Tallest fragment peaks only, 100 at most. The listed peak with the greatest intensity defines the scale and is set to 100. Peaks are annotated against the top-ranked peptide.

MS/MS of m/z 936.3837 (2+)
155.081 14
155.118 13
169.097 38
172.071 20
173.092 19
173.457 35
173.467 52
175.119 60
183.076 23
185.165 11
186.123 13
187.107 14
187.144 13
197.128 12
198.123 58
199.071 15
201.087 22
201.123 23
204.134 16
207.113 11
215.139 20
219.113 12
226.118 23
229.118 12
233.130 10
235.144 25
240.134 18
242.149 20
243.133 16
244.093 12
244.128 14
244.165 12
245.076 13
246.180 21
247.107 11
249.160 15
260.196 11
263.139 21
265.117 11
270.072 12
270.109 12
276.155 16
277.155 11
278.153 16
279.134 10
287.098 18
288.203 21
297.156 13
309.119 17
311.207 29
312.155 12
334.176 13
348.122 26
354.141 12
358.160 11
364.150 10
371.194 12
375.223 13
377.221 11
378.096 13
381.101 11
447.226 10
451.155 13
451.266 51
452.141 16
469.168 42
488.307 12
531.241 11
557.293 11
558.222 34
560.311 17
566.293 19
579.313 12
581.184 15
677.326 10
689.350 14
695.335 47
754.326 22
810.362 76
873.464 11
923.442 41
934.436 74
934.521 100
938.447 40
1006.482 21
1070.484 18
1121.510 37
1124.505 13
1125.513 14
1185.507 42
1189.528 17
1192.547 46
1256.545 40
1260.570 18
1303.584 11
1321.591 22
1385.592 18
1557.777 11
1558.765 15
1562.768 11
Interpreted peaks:
| m/z | ion |
|---|---|
| 810.362 | y6 |
| 175.119 | y1 |
| 451.266 | y3 |
| 695.335 | y5 |
| 1192.547 | y10-CH4SO |
| 1185.507 | y9 |
| 469.168 | b5-H2O |
| 923.442 | y7 |
| 1256.545 | y10 |
| 1121.510 | y9-CH4SO |
| 183.076 | b2-H2O |
| 1321.591 | y11-CH4SO |
| 201.087 | b2 |
| 288.203 | y2 |
| 1006.482 | y8-CH4SO |
| 566.293 | y4 |
| 173.092 | a2 |
| 287.098 | int. GND |
| 1070.484 | y8 |
| 1385.592 | y11 |
| 354.141 | b4-H2O |
| 358.160 | int. IDE |
| 677.326 | y5-H2O |
Ranked matches:
1. EAGNDEADM(ox)IDEDYLR, probability 75%
2. EAGNDEADM(ox)IDEDYIR, probability 25%
Observed mass: 1870.753 Da

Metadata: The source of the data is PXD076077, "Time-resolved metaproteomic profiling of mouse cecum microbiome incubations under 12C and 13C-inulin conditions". The enzyme used for digestion was trypsin. Instrument: Orbitrap Fusion (fragmentation by HCD).